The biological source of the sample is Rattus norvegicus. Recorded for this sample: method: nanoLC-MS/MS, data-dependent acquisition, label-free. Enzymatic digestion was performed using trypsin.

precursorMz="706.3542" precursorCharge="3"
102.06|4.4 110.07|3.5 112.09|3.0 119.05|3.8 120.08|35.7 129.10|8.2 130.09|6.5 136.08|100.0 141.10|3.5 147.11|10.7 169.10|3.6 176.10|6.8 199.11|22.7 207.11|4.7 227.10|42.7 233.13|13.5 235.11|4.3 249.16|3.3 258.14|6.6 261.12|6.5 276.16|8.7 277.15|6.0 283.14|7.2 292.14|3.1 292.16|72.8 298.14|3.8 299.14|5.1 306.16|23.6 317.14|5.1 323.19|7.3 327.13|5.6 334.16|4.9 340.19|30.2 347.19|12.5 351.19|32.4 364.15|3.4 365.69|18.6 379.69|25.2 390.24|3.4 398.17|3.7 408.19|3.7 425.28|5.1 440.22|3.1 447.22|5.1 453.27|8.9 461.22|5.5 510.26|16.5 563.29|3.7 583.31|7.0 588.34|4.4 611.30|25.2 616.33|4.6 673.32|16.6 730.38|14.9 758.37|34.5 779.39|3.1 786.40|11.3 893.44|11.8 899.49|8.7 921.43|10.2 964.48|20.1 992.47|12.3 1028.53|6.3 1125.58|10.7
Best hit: [+57.0215]-RHPYFYAPELLYYAEK
Confidence: weak, 55%
Other possibilities: RH[+57.0215]PYFYAPELLYYAEK, very weak, 15%
The peaks do not settle the modification site.
Precursor neutral mass: 2116.041 Da
Assigned peaks (top candidate): 147.11 [y1] | 276.16 [y2] | 347.19 [y3] | 510.26 [y4] | 673.32 [y5] | 786.40 [y6] | 899.49 [y7] | 1028.53 [y8] | 1125.58 [y9] | 563.29 [y9^2] | 351.19 [b2] | 176.10 [b2^2] | 611.30 [b4] | 306.16 [b4^2] | 758.37 [b5] | 379.69 [b5^2] | 921.43 [b6] | 461.22 [b6^2] | 992.47 [b7] | 129.10 [y1-H2O] | 130.09 [y1-NH3] | 258.14 [y2-H2O] | 334.16 [b2-NH3] | 323.19 [a2] | 583.31 [a4] | 730.38 [a5] | 893.44 [a6] | 964.48 [a7] | 141.10 [internal-AP-CO] | 169.10 [internal-AP] | 199.11 [internal-PE-CO] | 207.11 [internal-YA-CO] | 227.10 [internal-PE] | 233.13 [internal-PY-CO] | 235.11 [internal-YA] | 249.16 [internal-LY-CO] | 261.12 [internal-PY] | 277.15 [internal-LY] | 298.14 [internal-APE] | 299.14 [internal-YY-CO] | 327.13 [internal-YY] | 340.19 [internal-PEL] | 364.15 [internal-YAE] | 390.24 [internal-LLY] | 398.17 [internal-YYA] | 408.19 [internal-PYF] | 440.22 [internal-LYY] | 453.27 [internal-PELL] | 616.33 [internal-PELLY] | 779.39 [internal-PELLYY] | 102.06 [Imm-E] | 110.07 [Imm-H] | 112.09 [Imm-R-NH3] | 120.08 [Imm-F] | 136.08 [Imm-Y]